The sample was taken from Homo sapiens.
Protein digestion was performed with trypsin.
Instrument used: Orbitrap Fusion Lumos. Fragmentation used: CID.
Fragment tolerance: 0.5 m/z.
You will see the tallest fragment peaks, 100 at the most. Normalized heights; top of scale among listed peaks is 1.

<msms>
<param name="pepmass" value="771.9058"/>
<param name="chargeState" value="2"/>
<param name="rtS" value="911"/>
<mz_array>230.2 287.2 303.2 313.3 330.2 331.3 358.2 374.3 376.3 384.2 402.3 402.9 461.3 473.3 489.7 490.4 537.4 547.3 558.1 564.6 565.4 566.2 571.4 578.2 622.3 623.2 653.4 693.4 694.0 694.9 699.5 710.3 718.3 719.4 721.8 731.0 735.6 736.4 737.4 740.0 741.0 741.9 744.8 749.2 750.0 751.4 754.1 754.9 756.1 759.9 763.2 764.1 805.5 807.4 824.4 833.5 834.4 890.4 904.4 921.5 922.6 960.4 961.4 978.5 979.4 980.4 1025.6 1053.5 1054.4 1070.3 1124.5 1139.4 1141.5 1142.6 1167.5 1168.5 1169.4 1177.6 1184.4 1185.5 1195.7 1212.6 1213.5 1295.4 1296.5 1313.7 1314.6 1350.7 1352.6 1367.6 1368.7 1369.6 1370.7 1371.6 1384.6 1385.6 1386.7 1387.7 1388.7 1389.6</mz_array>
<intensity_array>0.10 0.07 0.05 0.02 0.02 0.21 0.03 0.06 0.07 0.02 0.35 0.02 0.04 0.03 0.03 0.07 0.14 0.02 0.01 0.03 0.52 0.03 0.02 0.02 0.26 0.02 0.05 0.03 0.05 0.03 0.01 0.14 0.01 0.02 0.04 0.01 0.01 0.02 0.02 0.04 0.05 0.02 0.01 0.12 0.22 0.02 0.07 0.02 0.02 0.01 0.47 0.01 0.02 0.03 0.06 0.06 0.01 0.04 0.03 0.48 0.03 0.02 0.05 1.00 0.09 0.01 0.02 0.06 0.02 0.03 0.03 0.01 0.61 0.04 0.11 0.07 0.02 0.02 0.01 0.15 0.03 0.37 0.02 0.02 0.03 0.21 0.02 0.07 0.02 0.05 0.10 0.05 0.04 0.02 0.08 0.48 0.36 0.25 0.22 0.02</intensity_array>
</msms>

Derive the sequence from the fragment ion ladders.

The 2+ precursor at m/z 771.9058 corresponds to a neutral mass of 1541.797 Da.

y series read C-terminus first; origin at water plus a proton (19.018):
y1 376.3: +357.3 = K(+229.16)
y2 490.4: +114.1 = N
y3 653.4: +163.0 = a gap consistent with Y
y4 710.3: +56.9 = G
y5 824.4: +114.1 = N
y6 921.5: +97.1 = P
y7 978.5: +57.0 = G
y8 1141.5: +163.0 = Y
y9 1212.6: +71.1 = A
Last y ion to whole peptide (MH+): 330.2 = T with the terminal +229.16

b ions: N-terminus first, starting mass one proton (1.007):
b1 331.3: +330.3 = T with the terminal +229.16
b2 402.3: +71.0 = A
b3 565.4: +163.1 = Y
b4 622.3: +56.9 = G
b5 719.4: +97.1 = P
b6 833.5: +114.1 = N
b7 890.4: +56.9 = G
b8 1053.5: +163.1 = a gap consistent with Y
b9 1167.5: +114.0 = N
From the final b ion to the whole peptide (MH+ minus water): 357.3 = K(+229.16)

From these steps alone: [+229.1629]-TAYGPNG(163.1 Da)NK[+229.1629].

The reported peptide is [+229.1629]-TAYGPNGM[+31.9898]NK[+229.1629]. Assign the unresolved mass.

M[+31.9898] weighs 163.030, for the gap of 163.1.
Whole peptide: calculated 1541.791 Da, measured 1541.797.

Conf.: probable, 90%
Annotation: 303.2 (a1); 331.3 (b1); 358.2 (y1-H2O); 374.3 (a2); 376.3 (y1); 384.2 (b2-H2O); 402.3 (b2); 461.3 (y6 2+); 473.3 (y2-NH3); 489.7 (y7 2+); 490.4 (y2); 537.4 (a3); 565.4 (b3); 566.2 (b3 13C); 622.3 (b4); 623.2 (b4 13C); 653.4 (y3); 693.4 (y4-NH3); 710.3 (y4); 719.4 (b5); 763.2 (prec-H2O 2+); 807.4 (y5-NH3); 824.4 (y5); 833.5 (b6); 834.4 (b6 13C); 890.4 (b7); 904.4 (y6-NH3); 921.5 (y6); 922.6 (y6 13C); 961.4 (y7-NH3); 978.5 (y7); 979.4 (y7 13C); 1053.5 (b8); 1054.4 (b8 13C); 1124.5 (y8-NH3); 1141.5 (y8); 1142.6 (y8 13C); 1167.5 (b9); 1168.5 (b9 13C); 1212.6 (y9); 1213.5 (y9 13C)